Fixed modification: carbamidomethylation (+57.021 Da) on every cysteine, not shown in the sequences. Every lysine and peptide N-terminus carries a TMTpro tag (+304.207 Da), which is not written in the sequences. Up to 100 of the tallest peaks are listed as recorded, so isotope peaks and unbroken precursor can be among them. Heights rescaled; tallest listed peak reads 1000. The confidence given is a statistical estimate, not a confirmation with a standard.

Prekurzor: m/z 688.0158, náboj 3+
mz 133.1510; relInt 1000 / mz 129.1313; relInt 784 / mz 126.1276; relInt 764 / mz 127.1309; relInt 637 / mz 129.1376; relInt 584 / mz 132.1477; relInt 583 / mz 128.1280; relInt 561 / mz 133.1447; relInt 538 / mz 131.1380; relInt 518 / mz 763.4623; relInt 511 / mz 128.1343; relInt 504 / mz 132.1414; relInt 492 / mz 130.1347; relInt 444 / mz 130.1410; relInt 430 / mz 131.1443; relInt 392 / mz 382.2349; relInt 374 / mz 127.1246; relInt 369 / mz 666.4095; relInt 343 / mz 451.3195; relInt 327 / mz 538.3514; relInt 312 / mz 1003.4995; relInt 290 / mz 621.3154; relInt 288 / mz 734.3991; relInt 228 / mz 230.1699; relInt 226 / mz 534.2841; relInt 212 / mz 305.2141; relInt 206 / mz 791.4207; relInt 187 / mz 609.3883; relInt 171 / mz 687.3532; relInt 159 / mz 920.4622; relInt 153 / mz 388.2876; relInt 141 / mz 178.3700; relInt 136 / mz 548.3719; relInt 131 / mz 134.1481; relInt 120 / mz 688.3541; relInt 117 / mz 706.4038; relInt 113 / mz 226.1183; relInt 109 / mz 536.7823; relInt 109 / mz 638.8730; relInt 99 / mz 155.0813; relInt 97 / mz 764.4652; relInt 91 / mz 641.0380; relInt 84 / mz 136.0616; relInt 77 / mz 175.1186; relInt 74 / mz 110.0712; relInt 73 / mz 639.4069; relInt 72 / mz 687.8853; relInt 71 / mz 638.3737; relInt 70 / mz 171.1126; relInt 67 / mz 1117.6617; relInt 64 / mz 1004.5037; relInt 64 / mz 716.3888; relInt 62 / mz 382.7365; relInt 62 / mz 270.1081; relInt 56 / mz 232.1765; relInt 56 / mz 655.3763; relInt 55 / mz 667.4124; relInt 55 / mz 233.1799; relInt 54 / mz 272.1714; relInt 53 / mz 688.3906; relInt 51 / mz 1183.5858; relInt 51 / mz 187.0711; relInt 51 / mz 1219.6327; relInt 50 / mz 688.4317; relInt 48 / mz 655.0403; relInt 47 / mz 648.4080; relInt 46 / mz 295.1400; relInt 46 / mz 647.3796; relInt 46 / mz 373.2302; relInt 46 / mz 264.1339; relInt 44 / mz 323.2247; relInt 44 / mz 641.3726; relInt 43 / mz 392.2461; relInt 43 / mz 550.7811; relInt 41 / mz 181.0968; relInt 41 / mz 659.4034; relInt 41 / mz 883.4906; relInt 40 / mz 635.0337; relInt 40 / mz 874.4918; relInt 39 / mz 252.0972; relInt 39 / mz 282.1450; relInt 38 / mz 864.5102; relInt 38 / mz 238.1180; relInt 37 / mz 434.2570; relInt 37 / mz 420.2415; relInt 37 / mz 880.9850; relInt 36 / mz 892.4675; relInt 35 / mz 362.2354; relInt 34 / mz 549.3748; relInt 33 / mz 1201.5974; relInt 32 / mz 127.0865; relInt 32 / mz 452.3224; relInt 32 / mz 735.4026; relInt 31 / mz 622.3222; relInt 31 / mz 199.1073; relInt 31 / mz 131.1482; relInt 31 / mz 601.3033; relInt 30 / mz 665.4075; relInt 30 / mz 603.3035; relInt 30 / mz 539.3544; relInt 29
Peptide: GGDSIGET[Phospho]PTPGASK - very high
Chemical formula: C72[13C]14H143N18[15N]4O33P
Calculated monoisotopic mass: 2061.0277 Da
Precursor mass error: -1.0 ppm
Bonds covered: 12 of 14
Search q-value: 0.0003
Protein match: Splicing factor 3B subunit 1 (Sf3b1, Q99NB9)
Protein positions: 319-333
Species: Mus musculus
Stretches of unproven order: G2-D3, T8-P9
Fragment assignments: reporter (133.1510), reporter (129.1313), reporter (126.1276), reporter (127.1309), reporter (129.1376), reporter (132.1477), reporter (128.1280), reporter (133.1447), reporter (131.1380), y5+ (763.4623), reporter (128.1343), reporter (132.1414), reporter (130.1347), reporter (130.1410), reporter (131.1443), y5++ (382.2349), reporter (127.1246), y4+ (666.4095), y1+ (451.3195), y2+ (538.3514), b8-H3PO4+ (1003.4995), b4+ (621.3154), b5+ (734.3991), b3+ (534.2841), intact tag (305.2141), b6+ (791.4207), y3+ (609.3883), b7+ (920.4622), reporter (134.1481), a5+ (706.4038), int. PGA (226.1183), int. PG (155.0813), y5+ iso1 (764.4652), int. IG (171.1126), b8-H3PO4+ iso1 (1004.5037), b5-H2O+ (716.3888), y5++ iso1 (382.7365), y4+ iso1 (667.4124), int. GE (187.0711), y5-H2O++ (373.2302), int. PT-H2O (181.0968), y6+ (864.5102), a7+ (892.4675), b1+ (362.2354), b10-H3PO4+ (1201.5974), int. PG-CO (127.0865), y1+ iso1 (452.3224), b5+ iso1 (735.4026), b4+ iso1 (622.3222), int. PT (199.1073), reporter (131.1482), b4-H2O+ (603.3035), y2+ iso1 (539.3544)

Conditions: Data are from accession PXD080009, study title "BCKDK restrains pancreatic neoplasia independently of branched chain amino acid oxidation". The sample material stems from Mus musculus. Sample details: material: pancreas tissue; extract: phosphopeptide enrichment (Fe-NTA). Digestion of the proteins employed trypsin. Spectra were acquired by HCD fragmentation; the instrument was Orbitrap Fusion Lumos.